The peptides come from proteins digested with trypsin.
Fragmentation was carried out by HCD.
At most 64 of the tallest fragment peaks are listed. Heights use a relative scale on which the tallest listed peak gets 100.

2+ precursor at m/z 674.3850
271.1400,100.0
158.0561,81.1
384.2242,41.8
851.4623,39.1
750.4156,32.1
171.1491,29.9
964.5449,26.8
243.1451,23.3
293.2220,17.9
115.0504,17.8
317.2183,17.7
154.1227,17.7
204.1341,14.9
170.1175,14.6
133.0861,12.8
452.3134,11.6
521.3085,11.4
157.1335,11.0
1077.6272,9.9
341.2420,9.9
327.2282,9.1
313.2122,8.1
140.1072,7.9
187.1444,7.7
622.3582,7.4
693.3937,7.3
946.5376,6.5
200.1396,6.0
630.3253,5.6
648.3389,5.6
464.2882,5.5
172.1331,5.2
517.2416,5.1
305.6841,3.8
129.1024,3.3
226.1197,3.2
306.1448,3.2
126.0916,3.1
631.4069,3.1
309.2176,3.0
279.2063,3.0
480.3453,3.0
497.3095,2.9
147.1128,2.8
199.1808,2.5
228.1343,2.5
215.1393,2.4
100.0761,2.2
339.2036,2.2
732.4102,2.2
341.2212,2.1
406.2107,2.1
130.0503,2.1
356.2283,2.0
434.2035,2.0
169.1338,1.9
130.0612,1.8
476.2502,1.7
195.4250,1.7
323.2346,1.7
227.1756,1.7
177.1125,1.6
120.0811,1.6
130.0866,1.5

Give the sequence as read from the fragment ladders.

At charge 2+, a precursor m/z of 674.3850 gives a neutral mass of 1346.755 Da.

y series, C-terminal end first, starting from the mass of water plus a proton (19.018):
y1 147.1128: +128.0950 = K
y2 204.1341: +57.0213 = G
y3 317.2183: +113.0842 = L/I
y4 464.2882: +147.0699 = F
y5 521.3085: +57.0203 = G
y6 622.3582: +101.0497 = T
y7 693.3937: +71.0355 = A
y8 750.4156: +57.0219 = G
y9 851.4623: +101.0467 = T
y10 964.5449: +113.0826 = L/I
y11 1077.6272: +113.0823 = L/I
Mass difference, last y ion to MH+: 270.14 = a gap that may be N + R (this step gives no order)

Stepping through the b ions from the N-terminus, beginning from a proton (1.007):
b1 158.0561: +157.0488 = N with the terminal +43.01
b2 271.1400: +113.0839 = L/I
b3 384.2242: +113.0842 = L/I
b4 497.3095: +113.0853 = L/I

The peptide [Carbamyl]-NILLTGATGFLGK is the match, with a theoretical mass of 1346.756 Da. The mass differences alone cannot distinguish L from I.

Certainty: strong, 90%
Peak identities: {"imm F": 120.0811, "y1-H2O+": 129.1024, "a1+": 130.0612, "y1-NH3+": 130.0866, "y1+": 147.1128, "b1+": 158.0561, "internal-LT-CO": 187.1444, "internal-IL-CO": 199.1808, "y2+": 204.1341, "internal-LT": 215.1393, "internal-IL": 227.1756, "a2+": 243.1451, "b2+": 271.1400, "internal-TGF": 306.1448, "y3+": 317.2183, "a3+": 356.2283, "b3+": 384.2242, "y4+": 464.2882, "b4+": 497.3095, "y5+": 521.3085, "y6+": 622.3582, "y7+": 693.3937, "y8-H2O+": 732.4102, "y8+": 750.4156, "y9+": 851.4623, "y10-H2O+": 946.5376, "y10+": 964.5449, "y11+": 1077.6272}